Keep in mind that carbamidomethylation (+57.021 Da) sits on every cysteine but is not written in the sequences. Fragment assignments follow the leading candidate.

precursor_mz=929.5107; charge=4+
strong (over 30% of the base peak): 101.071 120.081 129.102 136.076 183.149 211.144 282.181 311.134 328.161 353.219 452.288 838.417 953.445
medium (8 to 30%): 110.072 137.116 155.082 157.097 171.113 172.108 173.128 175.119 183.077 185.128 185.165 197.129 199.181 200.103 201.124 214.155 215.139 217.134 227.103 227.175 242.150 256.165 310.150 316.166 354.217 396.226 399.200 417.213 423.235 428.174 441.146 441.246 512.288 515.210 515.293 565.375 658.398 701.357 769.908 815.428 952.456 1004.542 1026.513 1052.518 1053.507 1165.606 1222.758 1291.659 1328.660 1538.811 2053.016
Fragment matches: 175.119 (y1 +R), 515.293 (y5), 701.357 (y7 +GE), 838.417 (y8 +H), 953.445 (y9 +N[+0.9840]), 1052.518 (y10 +V), 1165.606 (y11 +L), 1328.660 (y12 +Y), 1538.811 (y14 +PL), 769.908 (y14++), 2053.016 (y19), 1291.659 (y24++), 200.103 (b2 +QA), 328.161 (b3 +Q), 441.246 (b4 +I), 354.217 (y3-NH3), 183.077 (b2-NH3), 310.150 (b3-H2O), 311.134 (b3-NH3), 423.235 (b4-H2O), 101.071 (a1), 172.108 (a2), 155.082 (internal-GP), 171.113 (internal-AV), 183.149 (internal-IP-CO), 185.128 (internal-LA), 197.129 (internal-PV), 211.144 (internal-IP), 214.155 (internal-QI-CO), 215.139 (internal-TI), 242.150 (internal-QI), 256.165 (internal-LAA), 282.181 (internal-PLA), 316.166 (internal-PFA), 353.219 (internal-PLAA), 417.213 (internal-PFAT), 452.288 (internal-QIPL), 515.210 (internal-PSNES), 565.375 (internal-PLAAVI), 110.072 (immonium H), 120.081 (immonium F), 136.076 (immonium Y)
What it could be:
1) QAQIPLAAVIKPFATIPSNESPLYLVN[+0.9840]HGESGPVR - good, 90%
PTMs: deamidation on N27
Neutral mass: 3714.014 Da
Stretches of unproven order: Q1-A2, P5-K11, P12-I16, P17-S21, P22-L23, G29-E30, S31-V34

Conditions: This sample is of Homo sapiens origin. Sample details: material: breast tumour tissue (FFPE) spiked with super-SILAC mix. The digest was prepared with trypsin. Fragmentation | HCD.